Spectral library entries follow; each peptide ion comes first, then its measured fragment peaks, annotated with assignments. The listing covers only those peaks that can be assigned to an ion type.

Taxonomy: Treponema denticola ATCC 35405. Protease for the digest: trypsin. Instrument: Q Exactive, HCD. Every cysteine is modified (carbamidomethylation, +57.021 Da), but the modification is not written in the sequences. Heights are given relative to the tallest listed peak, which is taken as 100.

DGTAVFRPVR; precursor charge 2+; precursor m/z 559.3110
120.081;10% imm. F
155.082;7% TA-H2O internal
158.093;6% y1-NH3
169.134;6% PV-CO internal
173.056;9% b2
173.092;6% TA internal
175.119;58% y1
197.129;7% PV internal
246.108;7% a3
256.093;29% b3-H2O
274.103;27% b3
327.130;25% b4-H2O
345.141;13% b4
354.214;12% y3-NH3
371.240;28% y3
422.761;8% y7 2+
501.796;100% y9 2+
510.320;11% y4-NH3
550.305;7% precursor-H2O 2+
657.384;55% y5-NH3
756.453;33% y6-NH3
827.491;23% y7-NH3
915.506;18% a9
943.500;6% b9
Estimated confidence: 99%